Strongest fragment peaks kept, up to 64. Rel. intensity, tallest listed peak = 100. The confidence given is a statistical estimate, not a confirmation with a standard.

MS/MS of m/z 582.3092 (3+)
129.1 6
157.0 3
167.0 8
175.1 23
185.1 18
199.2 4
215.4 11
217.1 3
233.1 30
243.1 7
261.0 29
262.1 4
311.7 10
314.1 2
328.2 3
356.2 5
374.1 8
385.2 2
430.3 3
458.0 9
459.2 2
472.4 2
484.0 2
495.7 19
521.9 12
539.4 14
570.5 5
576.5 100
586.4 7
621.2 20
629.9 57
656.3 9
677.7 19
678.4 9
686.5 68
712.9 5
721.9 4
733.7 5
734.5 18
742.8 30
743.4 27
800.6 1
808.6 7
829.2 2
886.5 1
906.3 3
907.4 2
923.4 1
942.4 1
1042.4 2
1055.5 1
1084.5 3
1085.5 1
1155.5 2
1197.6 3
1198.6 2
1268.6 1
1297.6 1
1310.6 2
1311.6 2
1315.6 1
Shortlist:
1) EMIISEVRNNEVRR (99%)
Modifications: none; Formula: C71H125N25O24S; Theoretical neutral mass: 1743.9050 Da; Precursor error: +0.4 ppm; Matched intensity: 73%; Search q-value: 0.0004; Order taken from the database: V7-E11, V12-R13
Assignments:
* 175.1 = y1
* 430.3 = y3
* 521.9 = y8(2+)
* 586.4 = y9(2+)
* 629.9 = y10(2+)
* 686.5 = y11(2+)
* 458.0 = y11(3+)
* 742.8 = y12(2+)
* 495.7 = y12(3+)
* 808.6 = y13(2+)
* 539.4 = y13(3+)
* 261.0 = b2
* 374.1 = b3
* 1315.6 = b11
* 157.0 = y1-H2O
* 656.3 = y5-NH3
* 243.1 = b2-H2O
* 356.2 = b3-H2O
* 233.1 = a2
* 621.2 = y10-H2O(2+) or y10-NH3(2+)
* 677.7 = y11-H2O(2+) or y11-NH3(2+)
* 576.5 = prec-H2O(3+)

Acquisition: The digestion used trypsin. The spectra come from Orbitrap Fusion, and fragmentation was by HCD. Low-resolution MS/MS; allow 0.5 m/z on fragment masses.